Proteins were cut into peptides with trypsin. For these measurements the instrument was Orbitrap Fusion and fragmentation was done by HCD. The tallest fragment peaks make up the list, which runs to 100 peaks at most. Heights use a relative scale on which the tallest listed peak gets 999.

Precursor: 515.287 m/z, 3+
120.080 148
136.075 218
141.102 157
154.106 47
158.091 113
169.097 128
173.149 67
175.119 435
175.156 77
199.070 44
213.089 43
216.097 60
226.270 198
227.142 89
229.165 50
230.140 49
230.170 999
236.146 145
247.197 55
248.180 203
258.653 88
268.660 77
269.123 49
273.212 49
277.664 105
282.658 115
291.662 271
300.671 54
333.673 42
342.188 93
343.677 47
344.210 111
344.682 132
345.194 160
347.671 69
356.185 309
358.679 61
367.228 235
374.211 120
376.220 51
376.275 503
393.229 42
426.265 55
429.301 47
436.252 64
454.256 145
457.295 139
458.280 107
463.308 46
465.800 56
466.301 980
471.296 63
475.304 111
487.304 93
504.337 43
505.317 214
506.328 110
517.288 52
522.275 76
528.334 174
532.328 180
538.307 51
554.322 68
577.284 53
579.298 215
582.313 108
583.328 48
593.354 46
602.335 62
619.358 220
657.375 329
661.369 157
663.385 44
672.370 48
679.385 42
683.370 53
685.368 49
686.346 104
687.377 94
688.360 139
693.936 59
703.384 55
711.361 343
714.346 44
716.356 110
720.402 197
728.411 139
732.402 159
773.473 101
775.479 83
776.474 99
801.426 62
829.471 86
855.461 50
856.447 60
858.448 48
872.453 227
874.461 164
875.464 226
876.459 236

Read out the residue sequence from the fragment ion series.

The uncharged mass of the precursor at m/z 515.287 (3+) is 1542.839 Da.

y ladder as read from the C-terminus, with water plus a proton (19.018) as the base:
y1 376.275: +357.257 = K(+229.16)
y2 505.317: +129.042 = E
y3 619.358: +114.041 = N
y4 720.402: +101.044 = T
From the final y ion to the full peptide (MH+): 823.44 = an open gap

b series, read from the N-terminus, beginning at a proton (1.007):
b1 367.228: +366.221 = H with the terminal +229.16
b2 454.256: +87.028 = S
b3 582.313: +128.057 = Q
b4 711.361: +129.048 = E

The complement of y 720.402 lies 113.09 from b 711.361: L/I

Peptide matched to the spectrum: (+229.16)-HSQELTNEK(+229.16), computed mass 1542.841 Da. The ladders do not distinguish L from I.

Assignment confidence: confident
Peaks accounted for: 230.170 tag ion, 282.658 b3-H2O^2, 291.662 b3^2, 347.671 b4-NH3^2, 356.185 b4^2, 367.228 b1, 376.275 y1, 426.265 a2, 436.252 b2-H2O, 454.256 b2, 487.304 y2-H2O, 505.317 y2, 554.322 a3, 582.313 b3, 602.335 y3-NH3, 619.358 y3, 683.370 a4, 703.384 y4-NH3, 711.361 b4, 720.402 y4